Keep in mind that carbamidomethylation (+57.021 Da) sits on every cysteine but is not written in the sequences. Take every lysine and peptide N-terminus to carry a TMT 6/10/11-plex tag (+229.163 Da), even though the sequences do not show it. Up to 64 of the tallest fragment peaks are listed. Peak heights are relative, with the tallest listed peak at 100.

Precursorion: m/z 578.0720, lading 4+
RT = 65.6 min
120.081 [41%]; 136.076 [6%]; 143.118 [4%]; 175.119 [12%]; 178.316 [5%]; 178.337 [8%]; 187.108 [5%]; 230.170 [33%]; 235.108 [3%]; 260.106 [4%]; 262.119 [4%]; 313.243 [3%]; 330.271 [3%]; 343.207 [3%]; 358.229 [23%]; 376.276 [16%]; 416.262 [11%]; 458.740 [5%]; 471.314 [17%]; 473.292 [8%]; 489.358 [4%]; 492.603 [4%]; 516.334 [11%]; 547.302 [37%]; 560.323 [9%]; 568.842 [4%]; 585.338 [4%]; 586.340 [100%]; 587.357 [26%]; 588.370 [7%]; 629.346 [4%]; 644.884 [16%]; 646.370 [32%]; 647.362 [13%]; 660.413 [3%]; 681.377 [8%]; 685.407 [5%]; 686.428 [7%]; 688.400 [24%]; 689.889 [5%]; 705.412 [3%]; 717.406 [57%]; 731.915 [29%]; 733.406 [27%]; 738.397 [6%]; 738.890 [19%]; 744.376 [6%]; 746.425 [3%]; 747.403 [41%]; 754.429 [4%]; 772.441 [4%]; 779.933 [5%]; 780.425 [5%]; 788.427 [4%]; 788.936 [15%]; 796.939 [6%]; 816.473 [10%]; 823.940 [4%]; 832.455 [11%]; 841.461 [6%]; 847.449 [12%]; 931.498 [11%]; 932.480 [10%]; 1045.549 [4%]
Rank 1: QLDFNSSKDVAVMQLR
Confidence: firm
PTMs: only the fixed ones; Monoisotopic mass: 2308.2615 Da; Mass error: -1.1 ppm; Intensity explained: 78%; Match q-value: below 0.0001; From protein: Coatomer subunit alpha (COPA, P53621); Position in protein: 343-358; Protein's organism: Homo sapiens; Order not fixed by the main ion series: Q14-L15
Fragment assignments:
- b3, 586.340
- y6, 717.406
- b9++, 747.403
- imm. F, 120.081
- y4, 547.302
- tag ion, 230.170
- y5, 646.370
- y11++, 731.915
- b4, 733.406
- y10++, 688.400
- b1, 358.229
- b9-NH3++, 738.890
- b2, 471.314
- y9++, 644.884
- y12++, 788.936
- y1, 175.119
- b5, 847.449
- y8, 931.498
- y3, 416.262
- b11++, 832.455
- y7, 816.473
- int SKD, 560.323
- b8-NH3++, 681.377
- int KD, 473.292
- b10++, 796.939
- b9-H2O++, 738.397
- y12-NH3++, 780.425
- b8++, 689.889
- y12-H2O++, 779.933
- y5-NH3, 629.346
- int FN, 262.119
- b11-NH3++, 823.940
- b10-NH3++, 788.427
- int MQ, 260.106
- a4, 705.412

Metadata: Source species: Homo sapiens. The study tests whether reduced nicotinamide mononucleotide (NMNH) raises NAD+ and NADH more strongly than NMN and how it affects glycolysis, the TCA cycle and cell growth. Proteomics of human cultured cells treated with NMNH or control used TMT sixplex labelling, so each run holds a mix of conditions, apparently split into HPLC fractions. Experimental condition: material: cultured cells. Digest: trypsin. Fragment spectra were generated by HCD and measured on Orbitrap Fusion Lumos.